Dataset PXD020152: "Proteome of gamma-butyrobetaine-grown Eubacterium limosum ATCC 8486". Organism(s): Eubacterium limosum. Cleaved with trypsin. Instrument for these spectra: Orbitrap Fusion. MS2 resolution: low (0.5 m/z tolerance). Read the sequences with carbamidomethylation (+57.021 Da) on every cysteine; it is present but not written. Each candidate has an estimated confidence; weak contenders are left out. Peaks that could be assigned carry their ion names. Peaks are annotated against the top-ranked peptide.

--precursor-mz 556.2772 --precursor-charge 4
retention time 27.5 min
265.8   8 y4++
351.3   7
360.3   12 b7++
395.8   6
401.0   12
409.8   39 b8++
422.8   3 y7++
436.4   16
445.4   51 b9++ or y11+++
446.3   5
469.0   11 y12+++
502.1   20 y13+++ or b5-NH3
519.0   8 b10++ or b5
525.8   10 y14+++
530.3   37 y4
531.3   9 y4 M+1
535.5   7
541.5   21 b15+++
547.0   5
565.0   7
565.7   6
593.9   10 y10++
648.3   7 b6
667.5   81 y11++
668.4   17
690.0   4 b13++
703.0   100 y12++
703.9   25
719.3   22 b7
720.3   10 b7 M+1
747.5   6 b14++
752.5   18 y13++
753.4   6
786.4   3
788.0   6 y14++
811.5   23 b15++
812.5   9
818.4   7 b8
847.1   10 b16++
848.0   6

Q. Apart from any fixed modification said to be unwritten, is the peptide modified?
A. No modifications to list.

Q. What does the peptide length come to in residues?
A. Length: 20 residues.

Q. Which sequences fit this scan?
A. RFGTGEAVAFDNIDKAPEER (99%)

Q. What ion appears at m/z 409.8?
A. Identity of m/z 409.8: b8++ - the first 8 residues (RFGTGEAV), charge 2+.

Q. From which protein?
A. Elongation factor Tu (tuf, A0AAC9QSY0), residues 39 to 58 (not unique: other genes encoding it, 1).

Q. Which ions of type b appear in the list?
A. b6, b7, b8, b13, b14, b15 and b16.

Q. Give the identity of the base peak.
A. The identity of the m/z 703.0 peak is y12++: the last 12 residues (AFDNIDKAPEER), charge 2+.